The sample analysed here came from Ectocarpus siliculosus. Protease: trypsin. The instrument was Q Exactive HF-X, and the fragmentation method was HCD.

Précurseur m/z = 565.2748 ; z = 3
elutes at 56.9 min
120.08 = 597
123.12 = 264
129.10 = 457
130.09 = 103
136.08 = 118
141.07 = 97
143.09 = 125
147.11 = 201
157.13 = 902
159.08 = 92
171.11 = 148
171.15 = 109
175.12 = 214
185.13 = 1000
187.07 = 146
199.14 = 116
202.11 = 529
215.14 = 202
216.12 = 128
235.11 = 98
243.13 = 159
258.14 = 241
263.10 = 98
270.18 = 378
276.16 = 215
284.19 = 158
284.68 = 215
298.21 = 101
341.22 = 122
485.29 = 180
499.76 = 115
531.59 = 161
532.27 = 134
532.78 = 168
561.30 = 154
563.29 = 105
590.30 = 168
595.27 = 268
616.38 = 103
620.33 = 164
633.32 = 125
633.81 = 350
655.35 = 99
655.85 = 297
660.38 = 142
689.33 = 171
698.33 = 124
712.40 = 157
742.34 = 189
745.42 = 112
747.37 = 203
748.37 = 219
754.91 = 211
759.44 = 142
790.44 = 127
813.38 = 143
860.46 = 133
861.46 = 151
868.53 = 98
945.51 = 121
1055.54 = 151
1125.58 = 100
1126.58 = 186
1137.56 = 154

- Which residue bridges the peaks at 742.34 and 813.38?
  It works out to 71.04, which fits alanine (A) (residue mass 71.04).

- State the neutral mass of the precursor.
  1692.803 Da, found by subtracting 1.00728 from the m/z and multiplying the difference by 3.

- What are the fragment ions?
  147.11 = y1 +K, 276.16 = y2 +E, 595.27 = y5 +GFD, 742.34 = y6 +F, 813.38 = y7 +A, 1137.56 = y10 +PLN, 531.59 = y14 3+, 129.10 = y1-H2O, 130.09 = y1-NH3, 258.14 = y2-H2O, 171.11 = a2, 120.08 = F immonium

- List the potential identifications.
  TPDDKPLNAFGFDEK
Chance of being right: 99%
Also possible: none in contention